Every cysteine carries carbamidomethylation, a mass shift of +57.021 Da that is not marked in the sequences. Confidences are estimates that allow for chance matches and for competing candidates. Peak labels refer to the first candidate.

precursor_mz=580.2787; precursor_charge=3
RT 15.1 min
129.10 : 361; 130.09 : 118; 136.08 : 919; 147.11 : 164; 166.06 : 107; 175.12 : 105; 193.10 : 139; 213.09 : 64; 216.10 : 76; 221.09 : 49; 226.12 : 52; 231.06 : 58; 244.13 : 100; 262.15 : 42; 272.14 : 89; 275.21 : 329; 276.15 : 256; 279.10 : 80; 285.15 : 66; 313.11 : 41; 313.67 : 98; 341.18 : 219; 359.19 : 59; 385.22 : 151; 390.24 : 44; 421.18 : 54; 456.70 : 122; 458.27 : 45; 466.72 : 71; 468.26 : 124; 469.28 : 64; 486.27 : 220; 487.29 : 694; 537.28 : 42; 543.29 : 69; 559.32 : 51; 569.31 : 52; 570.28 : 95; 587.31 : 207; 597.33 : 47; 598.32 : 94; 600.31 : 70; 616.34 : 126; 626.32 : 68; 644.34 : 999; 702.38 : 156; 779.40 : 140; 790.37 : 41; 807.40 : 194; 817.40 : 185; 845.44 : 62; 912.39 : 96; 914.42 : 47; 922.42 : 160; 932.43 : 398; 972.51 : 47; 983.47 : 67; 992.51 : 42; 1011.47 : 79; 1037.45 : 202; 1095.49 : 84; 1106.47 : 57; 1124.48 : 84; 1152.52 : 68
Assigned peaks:
* 147.11 = y1 +K
* 275.21 = y2 +K
* 390.24 = y3 +D
* 487.29 = y4 +P
* 702.38 = y6 +SQ
* 817.40 = y7 +D
* 932.43 = y8 +D
* 466.72 = y8^2
* 1095.49 = y9 +Y
* 1152.52 = y10 +G
* 272.14 = b2 +RD
* 385.22 = b3 +L
* 486.27 = b4 +T
* 587.31 = b5 +T
* 644.34 = b6 +G
* 807.40 = b7 +Y
* 922.42 = b8 +D
* 1037.45 = b9 +D
* 1124.48 = b10 +S
* 129.10 = y1-H2O
* 130.09 = y1-NH3
* 469.28 = y4-H2O
* 597.33 = y5-H2O
* 598.32 = y5-NH3
* 914.42 = y8-H2O
* 468.26 = b4-H2O
* 569.31 = b5-H2O
* 570.28 = b5-NH3
* 285.15 = b5-H2O^2
* 626.32 = b6-H2O
* 313.67 = b6-H2O^2
* 790.37 = b7-NH3
* 1106.47 = b10-H2O
* 458.27 = a4
* 559.32 = a5
* 616.34 = a6
* 779.40 = a7
* 193.10 = int GY-CO
* 213.09 = int PD
* 216.10 = int SQ
* 221.09 = int GY
* 226.12 = int QP
* 231.06 = int DD
* 244.13 = int DK
* 279.10 = int YD
* 341.18 = int PDK
* 136.08 = Imm-Y
ID: RDLTTGYDDSQPDKK (99%)
Precursor mass error: -1.5 ppm
Bond coverage: 13 of 14
Protein match: Phosphopentomutase (PGM2, Q96G03)
Species: Homo sapiens
Measured neutral mass: 1737.814 Da
Stretches of unproven order: R1-D2

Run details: Source organism: Homo sapiens. Recorded for this sample: clinical group: histologically normal; time: adult; material: natural killer cells; extract: basic reversed-phase peptide fractionation; method: basic reversed-phase fractionation, LTQ Orbitrap Elite; fraction: 01. Fragmented using HCD.